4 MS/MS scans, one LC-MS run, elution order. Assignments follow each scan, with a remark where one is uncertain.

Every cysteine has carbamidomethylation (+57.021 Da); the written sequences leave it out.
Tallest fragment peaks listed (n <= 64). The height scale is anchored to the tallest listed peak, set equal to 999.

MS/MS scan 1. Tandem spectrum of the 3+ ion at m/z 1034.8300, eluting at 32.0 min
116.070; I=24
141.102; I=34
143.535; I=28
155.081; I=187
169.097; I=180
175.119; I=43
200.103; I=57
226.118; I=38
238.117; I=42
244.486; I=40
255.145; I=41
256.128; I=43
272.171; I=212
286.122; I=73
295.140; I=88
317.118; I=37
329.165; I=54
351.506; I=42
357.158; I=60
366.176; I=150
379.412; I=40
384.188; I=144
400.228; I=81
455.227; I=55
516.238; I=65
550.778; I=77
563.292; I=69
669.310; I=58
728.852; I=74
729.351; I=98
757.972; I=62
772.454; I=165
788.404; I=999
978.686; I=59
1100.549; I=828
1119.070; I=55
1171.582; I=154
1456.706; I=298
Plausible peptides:
1. AQTSQPTNYTVAPASQPGMAPSQPGAYQPR picked at isotope +1, 85%
Explained intensity: 80%
Ion assignments:
116.070; I=24 none
141.102; I=34 int AP-CO
143.535; I=28 none
155.081; I=187 int PG
169.097; I=180 int AP
175.119; I=43 y1
200.103; I=57 b2
226.118; I=38 int QP
238.117; I=42 int PAS-H2O
244.486; I=40 none
255.145; I=41 y2-NH3
256.128; I=43 int PAS
272.171; I=212 y2
286.122; I=73 int PGM
295.140; I=88 none
317.118; I=37 none
329.165; I=54 none
351.506; I=42 none
357.158; I=60 int PGMA
366.176; I=150 none
379.412; I=40 none
384.188; I=144 int PASQ
400.228; I=81 y3
455.227; I=55 none
516.238; I=65 b5
550.778; I=77 y10^2+
563.292; I=69 y4
669.310; I=58 none
728.852; I=74 y14^2+
729.351; I=98 y14^2+ isotope
757.972; I=62 none
772.454; I=165 none
788.404; I=999 y7
978.686; I=59 none
1100.549; I=828 y10
1119.070; I=55 none
1171.582; I=154 y11
1456.706; I=298 y14

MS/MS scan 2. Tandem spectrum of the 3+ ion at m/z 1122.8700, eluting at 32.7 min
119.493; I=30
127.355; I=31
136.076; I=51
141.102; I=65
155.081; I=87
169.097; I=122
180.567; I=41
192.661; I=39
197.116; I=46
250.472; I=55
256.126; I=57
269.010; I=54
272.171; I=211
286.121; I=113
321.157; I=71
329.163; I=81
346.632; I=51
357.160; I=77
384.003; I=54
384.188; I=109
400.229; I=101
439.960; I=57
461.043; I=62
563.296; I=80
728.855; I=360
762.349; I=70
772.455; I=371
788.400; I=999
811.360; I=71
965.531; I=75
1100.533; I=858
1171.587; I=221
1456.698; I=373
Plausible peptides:
1. YTAQTSQPTNYTVAPASQPGMAPSQPGAYQPR picked at isotope +1, 55%
Ion assignments:
119.493; I=30 none
127.355; I=31 none
136.076; I=51 imm(Y)
141.102; I=65 int AP-CO
155.081; I=87 int PG
169.097; I=122 int AP
180.567; I=41 none
192.661; I=39 none
197.116; I=46 none
250.472; I=55 none
256.126; I=57 int PAS
269.010; I=54 none
272.171; I=211 y2
286.121; I=113 int PGM
321.157; I=71 none
329.163; I=81 none
346.632; I=51 none
357.160; I=77 int PGMA
384.003; I=54 none
384.188; I=109 int PASQ
400.229; I=101 y3
439.960; I=57 none
461.043; I=62 none
563.296; I=80 y4
728.855; I=360 y14^2+
762.349; I=70 b7-H2O
772.455; I=371 none
788.400; I=999 y7
811.360; I=71 none
965.531; I=75 none
1100.533; I=858 y10
1171.587; I=221 y11
1456.698; I=373 y14

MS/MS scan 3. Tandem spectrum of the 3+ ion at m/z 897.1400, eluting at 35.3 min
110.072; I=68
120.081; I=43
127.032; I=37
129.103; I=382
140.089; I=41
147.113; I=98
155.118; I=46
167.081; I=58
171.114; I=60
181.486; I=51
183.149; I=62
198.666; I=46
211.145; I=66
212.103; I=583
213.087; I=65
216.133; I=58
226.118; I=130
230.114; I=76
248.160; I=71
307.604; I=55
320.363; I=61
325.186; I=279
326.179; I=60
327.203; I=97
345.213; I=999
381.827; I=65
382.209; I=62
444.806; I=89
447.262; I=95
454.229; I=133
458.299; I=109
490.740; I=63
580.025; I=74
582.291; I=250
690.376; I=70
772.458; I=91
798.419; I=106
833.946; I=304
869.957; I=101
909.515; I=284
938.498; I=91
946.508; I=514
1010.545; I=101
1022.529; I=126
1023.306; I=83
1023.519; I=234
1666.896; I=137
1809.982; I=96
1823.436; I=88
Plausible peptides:
1. SKPNIEGAPGAPIGNTFQHVQSLPTK picked at isotope +1, 90%
Explained intensity: 74%
Ion assignments:
110.072; I=68 imm(H)
120.081; I=43 imm(F)
127.032; I=37 none
129.103; I=382 y1-H2O
140.089; I=41 none
147.113; I=98 y1
155.118; I=46 none
167.081; I=58 none
171.114; I=60 int IG
181.486; I=51 none
183.149; I=62 int PI-CO
198.666; I=46 none
211.145; I=66 int PI
212.103; I=583 int PN
213.087; I=65 none
216.133; I=58 b2
226.118; I=130 int GAP
230.114; I=76 none
248.160; I=71 y2
307.604; I=55 none
320.363; I=61 none
325.186; I=279 int PNI
326.179; I=60 b6-H2O^2+
327.203; I=97 y3-H2O
345.213; I=999 y3
381.827; I=65 none
382.209; I=62 int PIGN
444.806; I=89 none
447.262; I=95 none
454.229; I=133 int PNIE
458.299; I=109 y4
490.740; I=63 none
580.025; I=74 none
582.291; I=250 int PNIEGA
690.376; I=70 none
772.458; I=91 y7
798.419; I=106 none
833.946; I=304 y15^2+
869.957; I=101 none
909.515; I=284 y8
938.498; I=91 none
946.508; I=514 y18^2+
1010.545; I=101 y20^2+
1022.529; I=126 b11
1023.306; I=83 none
1023.519; I=234 none
1666.896; I=137 y15
1809.982; I=96 none
1823.436; I=88 none

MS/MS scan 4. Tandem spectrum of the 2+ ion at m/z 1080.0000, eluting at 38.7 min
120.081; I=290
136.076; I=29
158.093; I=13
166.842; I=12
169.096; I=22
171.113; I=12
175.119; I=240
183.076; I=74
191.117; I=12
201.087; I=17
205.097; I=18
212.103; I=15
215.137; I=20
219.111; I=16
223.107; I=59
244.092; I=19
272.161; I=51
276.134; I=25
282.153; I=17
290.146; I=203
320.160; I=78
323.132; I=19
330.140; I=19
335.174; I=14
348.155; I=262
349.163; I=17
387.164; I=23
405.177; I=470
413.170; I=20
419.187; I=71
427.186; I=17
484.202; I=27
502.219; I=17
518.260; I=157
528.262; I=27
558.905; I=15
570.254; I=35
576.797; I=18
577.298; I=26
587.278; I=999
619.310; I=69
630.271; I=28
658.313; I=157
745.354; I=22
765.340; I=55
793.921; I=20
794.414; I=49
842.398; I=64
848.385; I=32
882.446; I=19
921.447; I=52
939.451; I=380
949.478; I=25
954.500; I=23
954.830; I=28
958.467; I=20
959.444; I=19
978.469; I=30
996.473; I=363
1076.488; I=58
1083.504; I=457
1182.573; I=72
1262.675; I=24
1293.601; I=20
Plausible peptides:
1. [Acetyl]-SAFGLTDDQVSGPPSAPAEDR, 99%
Explained intensity: 87%
Ion assignments:
120.081; I=290 imm(F)
136.076; I=29 none
158.093; I=13 y1-NH3
166.842; I=12 none
169.096; I=22 int AP
171.113; I=12 int GL
175.119; I=240 y1
183.076; I=74 b2-H2O
191.117; I=12 int AF-CO
201.087; I=17 b2
205.097; I=18 int FG
212.103; I=15 none
215.137; I=20 int LT
219.111; I=16 int AF
223.107; I=59 none
244.092; I=19 int DQ
272.161; I=51 int GLT
276.134; I=25 int AFG
282.153; I=17 none
290.146; I=203 y2
320.160; I=78 a3
323.132; I=19 none
330.140; I=19 none
335.174; I=14 none
348.155; I=262 b3
349.163; I=17 none
387.164; I=23 b4-H2O
405.177; I=470 b4
413.170; I=20 none
419.187; I=71 y3
427.186; I=17 none
484.202; I=27 none
502.219; I=17 none
518.260; I=157 b5
528.262; I=27 none
558.905; I=15 none
570.254; I=35 y5-NH3
576.797; I=18 none
577.298; I=26 none
587.278; I=999 y5
619.310; I=69 b6
630.271; I=28 none
658.313; I=157 y6
745.354; I=22 none
765.340; I=55 none
793.921; I=20 none
794.414; I=49 none
842.398; I=64 y8
848.385; I=32 none
882.446; I=19 none
921.447; I=52 y9-H2O
939.451; I=380 y9
949.478; I=25 none
954.500; I=23 none
954.830; I=28 none
958.467; I=20 none
959.444; I=19 none
978.469; I=30 y10-H2O
996.473; I=363 y10
1076.488; I=58 b10
1083.504; I=457 y11
1182.573; I=72 y12
1262.675; I=24 none
1293.601; I=20 y13-NH3

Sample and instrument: Species of origin: Homo sapiens. MS/MS fragmentation: HCD.